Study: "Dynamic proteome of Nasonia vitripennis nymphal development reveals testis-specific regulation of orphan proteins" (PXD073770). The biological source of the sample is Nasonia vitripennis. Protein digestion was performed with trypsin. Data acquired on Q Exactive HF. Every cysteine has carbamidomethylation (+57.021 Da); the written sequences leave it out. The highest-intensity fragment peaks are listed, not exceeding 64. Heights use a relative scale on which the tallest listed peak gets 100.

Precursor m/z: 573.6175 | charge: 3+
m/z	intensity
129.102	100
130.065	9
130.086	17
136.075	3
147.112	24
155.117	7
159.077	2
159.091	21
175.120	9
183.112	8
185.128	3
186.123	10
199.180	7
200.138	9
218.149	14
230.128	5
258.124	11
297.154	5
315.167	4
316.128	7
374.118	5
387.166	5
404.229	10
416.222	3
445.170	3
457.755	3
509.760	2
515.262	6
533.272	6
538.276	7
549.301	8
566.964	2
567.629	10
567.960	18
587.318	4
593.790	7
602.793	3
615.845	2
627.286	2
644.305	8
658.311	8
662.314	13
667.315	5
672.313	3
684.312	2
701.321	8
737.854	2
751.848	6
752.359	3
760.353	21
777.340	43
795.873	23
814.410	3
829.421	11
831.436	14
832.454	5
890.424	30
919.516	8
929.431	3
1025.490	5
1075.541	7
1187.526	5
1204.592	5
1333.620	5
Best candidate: KAWEEGKIDEEWAK
Est. probability: 0.99
Runners-up: none in contention
Mods: none; Elemental formula: C78H115N19O25; Theoretical neutral mass: 1717.8312 Da; Precursor error: -0.3 ppm; Share of listed intensity explained: 77%; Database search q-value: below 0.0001; Taxon: Nasonia vitripennis; Precursor neutral mass: 1717.831 Da
What each peak is:
m/z 129.102: y1-H2O
m/z 130.086: y1-NH3
m/z 147.112: y1
m/z 159.091: Imm-W
m/z 183.112: b2-NH3
m/z 186.123: int GK
m/z 200.138: b2
m/z 218.149: y2
m/z 230.128: int AW-CO
m/z 258.124: int AW
m/z 297.154: int EGK-H2O
m/z 315.167: int EGK
m/z 316.128: int WE
m/z 374.118: int DEE
m/z 387.166: int AWE
m/z 404.229: y3
m/z 445.170: int WEE
m/z 509.760: y8++
m/z 515.262: b4
m/z 533.272: y4
m/z 538.276: y9++
m/z 593.790: b10++
m/z 602.793: y10++
m/z 627.286: b5-NH3
m/z 644.305: b5
m/z 658.311: b11++
m/z 662.314: y5
m/z 667.315: y11++
m/z 701.321: b6
m/z 751.848: y12-NH3++
m/z 760.353: y12++
m/z 777.340: y6
m/z 795.873: y13++
m/z 829.421: b7
m/z 890.424: y7
m/z 1075.541: y9
m/z 1204.592: y10
m/z 1333.620: y11